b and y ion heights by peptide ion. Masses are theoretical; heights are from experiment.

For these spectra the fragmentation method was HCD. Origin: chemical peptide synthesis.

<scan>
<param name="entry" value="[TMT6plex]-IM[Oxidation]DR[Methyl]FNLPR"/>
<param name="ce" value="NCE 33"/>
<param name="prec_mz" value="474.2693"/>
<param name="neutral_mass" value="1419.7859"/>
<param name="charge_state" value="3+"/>
<mz_values>175.119 272.172 323.687 343.254 385.256 388.220 408.746 461.755 466.259 490.290 499.299 518.776 539.777 575.318 605.317 623.844 646.367</mz_values>
<intensity_values>26 20 7 17 16 3 100 2 14 5 31 29 4 22 14 7 33</intensity_values>
<assignment>"y1" "y2" "y5^2" "b1" "y3" "b4^2" "y6^2" "b5^2" "y7^2" "b2" "y4" "b6^2" "y8^2" "b7^2" "b3" "b8^2" "y5"</assignment>
</scan>

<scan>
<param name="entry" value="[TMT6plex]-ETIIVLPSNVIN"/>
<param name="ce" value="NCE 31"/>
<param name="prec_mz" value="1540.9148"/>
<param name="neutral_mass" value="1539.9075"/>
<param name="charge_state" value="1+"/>
<mz_values>359.213 460.260 573.345 643.341 686.429 756.425 785.497 898.581 995.634 1082.666 1196.709 1295.777 1408.861</mz_values>
<intensity_values>4 9 27 7 60 4 100 84 1 2 6 8 5</intensity_values>
<assignment>"b1" "b2" "b3" "y6" "b4" "y7" "b5" "b6" "b7" "b8" "b9" "b10" "b11"</assignment>
</scan>

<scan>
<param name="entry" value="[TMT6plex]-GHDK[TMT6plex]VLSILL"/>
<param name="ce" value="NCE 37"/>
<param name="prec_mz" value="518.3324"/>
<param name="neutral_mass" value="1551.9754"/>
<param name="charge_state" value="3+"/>
<mz_values>132.102 212.629 245.186 270.142 287.192 424.251 448.771 498.306 539.278 554.848 598.364 654.906 657.455 711.448</mz_values>
<intensity_values>9 3 11 5 1 3 19 28 8 31 100 24 1 5</intensity_values>
<assignment>"y1" "b2^2" "y2" "b3^2" "b1" "b2" "b4^2" "b5^2" "b3" "b6^2" "b7^2" "b8^2" "y6" "b9^2"</assignment>
</scan>

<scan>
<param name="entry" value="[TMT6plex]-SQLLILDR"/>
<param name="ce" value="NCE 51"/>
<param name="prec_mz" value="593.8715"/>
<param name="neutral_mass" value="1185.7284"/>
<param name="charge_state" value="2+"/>
<mz_values>175.119 290.146 317.202 403.230 445.261 516.314 558.345 629.398 671.429 742.482 784.513</mz_values>
<intensity_values>92 9 32 7 100 5 66 3 20 2 1</intensity_values>
<assignment>"y1" "y2" "b1" "y3" "b2" "y4" "b3" "y5" "b4" "y6" "b5"</assignment>
</scan>

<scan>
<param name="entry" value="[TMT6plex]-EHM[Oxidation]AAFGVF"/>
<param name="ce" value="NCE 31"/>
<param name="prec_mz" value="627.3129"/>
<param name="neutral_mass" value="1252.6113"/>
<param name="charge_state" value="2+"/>
<mz_values>166.086 265.155 357.676 359.213 393.194 466.729 469.245 495.239 496.272 544.773 643.307 714.344 785.381 932.450 989.471 1088.540</mz_values>
<intensity_values>8 6 100 2 91 21 1 83 16 3 7 9 20 6 15 2</intensity_values>
<assignment>"y1" "y2" "b4^2" "b1" "b5^2" "b6^2" "y4" "b7^2" "b2" "b8^2" "b3" "b4" "b5" "b6" "b7" "b8"</assignment>
</scan>

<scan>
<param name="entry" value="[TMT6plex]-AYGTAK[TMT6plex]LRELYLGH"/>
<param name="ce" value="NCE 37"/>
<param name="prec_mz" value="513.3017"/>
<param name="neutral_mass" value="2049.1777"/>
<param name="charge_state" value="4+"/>
<mz_values>156.077 213.098 301.207 326.182 440.612 464.271 483.626 489.246 521.320 525.821 575.675 582.363 584.000 602.330 613.370 622.340 632.377 731.372 781.477 793.964 863.009 875.496</mz_values>
<intensity_values>95 24 4 3 5 2 7 3 13 12 36 4 1 2 29 2 100 1 4 1 7 1</intensity_values>
<assignment>"y1" "y2" "b1" "y3" "b8^3" "b2" "b9^3" "y4" "b10^3" "b6^2" "b11^3" "b7^2" "y13^3" "y5" "b12^3" "b4" "b13^3" "y6" "b10^2" "y12^2" "b11^2" "y13^2"</assignment>
</scan>

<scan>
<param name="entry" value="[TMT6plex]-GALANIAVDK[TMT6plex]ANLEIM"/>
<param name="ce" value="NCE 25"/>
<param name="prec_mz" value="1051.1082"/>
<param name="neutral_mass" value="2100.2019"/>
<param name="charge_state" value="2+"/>
<mz_values>358.229 471.313 542.350 656.393 706.437 741.956 769.477 798.977 840.514 855.519 920.041 939.582 976.583 1047.607 1054.609 1162.634 1261.702 1332.740</mz_values>
<intensity_values>6 10 11 9 14 11 16 15 8 35 74 8 100 18 19 6 4 10</intensity_values>
<assignment>"b2" "b3" "b4" "b5" "b10^2" "b11^2" "b6" "b12^2" "b7" "b13^2" "b14^2" "b8" "b15^2" "y7" "b9" "y8" "y9" "y10"</assignment>
</scan>

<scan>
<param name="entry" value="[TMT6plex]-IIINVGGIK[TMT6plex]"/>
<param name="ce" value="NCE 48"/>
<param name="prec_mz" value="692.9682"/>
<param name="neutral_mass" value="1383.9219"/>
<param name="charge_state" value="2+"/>
<mz_values>343.254 376.276 456.338 489.360 546.381 569.422 603.403 683.465 702.471 782.534 816.514 839.555 896.577 929.598 1042.682</mz_values>
<intensity_values>100 33 55 6 9 17 22 18 7 3 7 2 3 4 2</intensity_values>
<assignment>"b1" "y1" "b2" "y2" "y3" "b3" "y4" "b4" "y5" "b5" "y6" "b6" "b7" "y7" "y8"</assignment>
</scan>

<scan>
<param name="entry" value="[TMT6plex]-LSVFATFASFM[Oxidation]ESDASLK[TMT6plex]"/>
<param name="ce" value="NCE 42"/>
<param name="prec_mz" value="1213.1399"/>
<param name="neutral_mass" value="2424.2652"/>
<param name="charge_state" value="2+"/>
<mz_values>343.254 376.276 430.286 489.360 529.355 576.392 647.429 676.423 747.460 762.456 848.508 849.488 995.576 1066.613</mz_values>
<intensity_values>59 81 100 27 59 20 42 61 38 9 28 15 6 7</intensity_values>
<assignment>"b1" "y1" "b2" "y2" "b3" "y3" "y4" "b4" "b5" "y5" "b6" "y6" "b7" "b8"</assignment>
</scan>

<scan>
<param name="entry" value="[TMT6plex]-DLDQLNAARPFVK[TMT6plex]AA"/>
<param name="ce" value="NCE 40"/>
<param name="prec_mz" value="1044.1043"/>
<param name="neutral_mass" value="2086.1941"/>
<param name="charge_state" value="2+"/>
<mz_values>345.197 458.281 518.350 573.308 617.418 701.367 757.954 814.451 861.540 872.009 928.494 999.531 1017.641 1070.568 1088.678 1159.715 1273.758 1386.842 1514.901 1743.011</mz_values>
<intensity_values>76 19 26 100 13 34 24 20 44 8 23 18 4 9 6 5 8 8 19 4</intensity_values>
<assignment>"b1" "b2" "y3" "b3" "y4" "b4" "y12^2" "b5" "y6" "y14^2" "b6" "b7" "y7" "b8" "y8" "y9" "y10" "y11" "y12" "y14"</assignment>
</scan>

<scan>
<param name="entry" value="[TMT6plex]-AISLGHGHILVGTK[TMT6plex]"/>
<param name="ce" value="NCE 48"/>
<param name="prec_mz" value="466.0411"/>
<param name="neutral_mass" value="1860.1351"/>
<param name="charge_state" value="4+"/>
<mz_values>239.165 301.207 376.276 404.748 414.291 433.258 477.323 501.323 501.788 534.345 558.330 614.407 633.413 671.429 746.497 808.488 865.509</mz_values>
<intensity_values>2 48 66 34 44 46 23 60 22 74 2 28 19 100 2 25 45</intensity_values>
<assignment>"y2^2" "b1" "y1" "b6^2" "b2" "b7^2" "y2" "b3" "b8^2" "y3" "b9^2" "b4" "y4" "b5" "y5" "b6" "b7"</assignment>
</scan>

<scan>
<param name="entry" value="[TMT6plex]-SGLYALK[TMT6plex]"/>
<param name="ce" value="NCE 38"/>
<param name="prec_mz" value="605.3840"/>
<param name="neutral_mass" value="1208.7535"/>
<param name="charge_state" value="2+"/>
<mz_values>317.202 374.224 376.276 487.308 489.360 560.397 650.371 721.408 723.460 834.492 836.544 893.566</mz_values>
<intensity_values>33 37 100 73 45 56 62 67 51 33 10 27</intensity_values>
<assignment>"b1" "b2" "y1" "b3" "y2" "y3" "b4" "b5" "y4" "b6" "y5" "y6"</assignment>
</scan>

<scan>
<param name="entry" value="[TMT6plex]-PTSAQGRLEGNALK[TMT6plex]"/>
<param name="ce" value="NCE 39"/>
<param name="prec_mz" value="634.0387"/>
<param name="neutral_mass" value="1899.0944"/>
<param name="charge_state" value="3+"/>
<mz_values>376.276 428.271 464.264 487.298 489.360 515.303 560.397 585.327 586.340 613.838 670.860 674.440 693.407 706.378 714.398 731.461 736.923 762.920 771.420 787.447 860.504 973.588</mz_values>
<intensity_values>100 17 33 8 50 33 33 25 42 17 17 17 17 25 42 67 25 17 17 25 25 17</intensity_values>
<assignment>"y1" "b2" "b7^2" "y7^2" "y2" "b3" "y3" "b9^2" "b4" "b10^2" "b11^2" "y4" "y11^2" "b12^2" "b5" "y5" "y12^2" "b13^2" "b6" "y13^2" "y6" "y7"</assignment>
</scan>

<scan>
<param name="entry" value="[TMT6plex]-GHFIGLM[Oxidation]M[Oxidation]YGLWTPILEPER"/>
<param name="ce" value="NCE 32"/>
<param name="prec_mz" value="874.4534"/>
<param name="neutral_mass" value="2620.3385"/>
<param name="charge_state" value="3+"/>
<mz_values>175.119 286.163 287.192 342.705 371.216 401.214 424.251 427.243 427.758 477.766 501.276 530.257 571.319 574.793 643.341 656.325 684.403 684.836 756.425 834.417 853.478 854.509 884.941 954.525 1001.544 1140.605 1148.579 1253.689 1310.710 1368.664 1473.774 1481.748</mz_values>
<intensity_values>8 3 2 3 22 38 14 12 20 3 59 15 20 41 21 15 25 60 6 2 100 55 4 40 9 37 2 6 16 1 4 1</intensity_values>
<assignment>"y1" "b3^2" "b1" "b4^2" "b5^2" "y3" "b2" "y7^2" "b6^2" "y8^2" "b7^2" "y4" "b3" "b8^2" "y5" "b9^2" "b4" "b10^2" "y6" "b12^2" "y7" "b6" "b13^2" "y8" "b7" "y9" "b8" "y10" "y11" "b10" "y12" "b11"</assignment>
</scan>